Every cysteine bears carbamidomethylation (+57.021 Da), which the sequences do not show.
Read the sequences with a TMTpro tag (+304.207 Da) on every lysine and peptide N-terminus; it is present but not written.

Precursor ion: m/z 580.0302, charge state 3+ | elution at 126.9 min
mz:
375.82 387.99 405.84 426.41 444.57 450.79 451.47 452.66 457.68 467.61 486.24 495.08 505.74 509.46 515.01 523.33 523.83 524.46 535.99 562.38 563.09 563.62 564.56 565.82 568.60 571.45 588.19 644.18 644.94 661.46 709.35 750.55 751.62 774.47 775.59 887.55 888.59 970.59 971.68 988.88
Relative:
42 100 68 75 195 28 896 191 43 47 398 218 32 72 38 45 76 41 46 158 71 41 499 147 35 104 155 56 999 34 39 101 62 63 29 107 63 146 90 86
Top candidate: VQEIITWLK
How sure: 99%
Also possible: none in contention
Error: +0.1 ppm
Matched intensity: 62%
Bonds covered: 6 of 8
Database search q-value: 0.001
Source protein: 5'-3' exoribonuclease 1 (Xrn1, P97789)
Residues whose order the peaks leave open: V1-E3
Fragment annotation:
y(3)++ 375.82
b(4)++ 387.99
y(4)++ 426.41
b(5)++ 444.57
y(1) 451.47
y(1) iso1 452.66
b(6)-H2O++ 486.24
b(6)++ 495.08
y(2) 564.56
b(7)++ 588.19
b(3) 661.46
y(3) 750.55
y(3) iso1 751.62
b(4) 774.47
b(4) iso1 775.59
b(5) 887.55
b(5) iso1 888.59
b(6)-H2O 970.59
b(6)-H2O iso1 971.68
b(6) 988.88

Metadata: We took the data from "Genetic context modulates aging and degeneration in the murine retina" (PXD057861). The sample was obtained from Mus musculus. Sample conditions: material: retina; mixed conditions: nine mouse strains at 4, 12 and 18 months, both sexes, plus pooled carrier channel. Digestion of the proteins employed trypsin. Peptides were fragmented with CID and the spectra were recorded on Orbitrap Eclipse. Fragments were measured at unit resolution, so match them within 0.5 m/z.